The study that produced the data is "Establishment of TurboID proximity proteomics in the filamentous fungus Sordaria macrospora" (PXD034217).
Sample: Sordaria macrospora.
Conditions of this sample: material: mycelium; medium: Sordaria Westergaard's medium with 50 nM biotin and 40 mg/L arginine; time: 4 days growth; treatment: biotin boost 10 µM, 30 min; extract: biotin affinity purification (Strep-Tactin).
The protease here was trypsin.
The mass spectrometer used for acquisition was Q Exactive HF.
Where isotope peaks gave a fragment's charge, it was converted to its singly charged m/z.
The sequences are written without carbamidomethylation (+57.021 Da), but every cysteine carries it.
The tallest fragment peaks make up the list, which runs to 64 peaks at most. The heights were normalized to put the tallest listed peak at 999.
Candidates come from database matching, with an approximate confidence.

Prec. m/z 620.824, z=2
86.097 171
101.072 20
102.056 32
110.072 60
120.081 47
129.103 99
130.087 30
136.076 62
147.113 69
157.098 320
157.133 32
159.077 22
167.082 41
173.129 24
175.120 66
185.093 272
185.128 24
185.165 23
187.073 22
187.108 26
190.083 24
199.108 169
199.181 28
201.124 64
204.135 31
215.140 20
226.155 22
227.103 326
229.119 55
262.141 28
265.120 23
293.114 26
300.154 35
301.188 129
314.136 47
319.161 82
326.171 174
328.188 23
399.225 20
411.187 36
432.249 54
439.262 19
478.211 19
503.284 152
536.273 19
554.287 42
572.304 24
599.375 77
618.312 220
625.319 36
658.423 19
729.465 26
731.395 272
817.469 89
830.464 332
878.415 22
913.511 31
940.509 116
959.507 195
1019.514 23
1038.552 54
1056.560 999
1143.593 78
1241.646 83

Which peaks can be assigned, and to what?
86.097: immonium L/I; 102.056: immonium E; 129.103: y1-H2O; 130.087: y1-NH3; 147.113: y1; 157.098: a2; 157.133: int(AL-CO); 159.077: int(DA-CO); 167.082: b2-H2O; 185.093: b2; 185.128: int(AL); 187.073: int(DA); 199.108: int(PE-CO); 201.124: int(EV-CO); 227.103: int(PE); 229.119: int(EV); 262.141: y2; 300.154: int(IDA); 314.136: int(SPE); 319.161: y3; 326.171: int(PEV); 328.188: int(VID); 399.225: int(VIDA); 411.187: b4; 432.249: y4; 503.284: y5; 554.287: int(PEVID); 572.304: y11++; 618.312: y6; 625.319: int(PEVIDA); 731.395: y7; 830.464: y8; 959.507: y9; 1038.552: y10-H2O; 1056.560: y10; 1143.593: y11

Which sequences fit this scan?
PSPEVIDALGDK - very high, 99%

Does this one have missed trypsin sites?
No missed cleavages.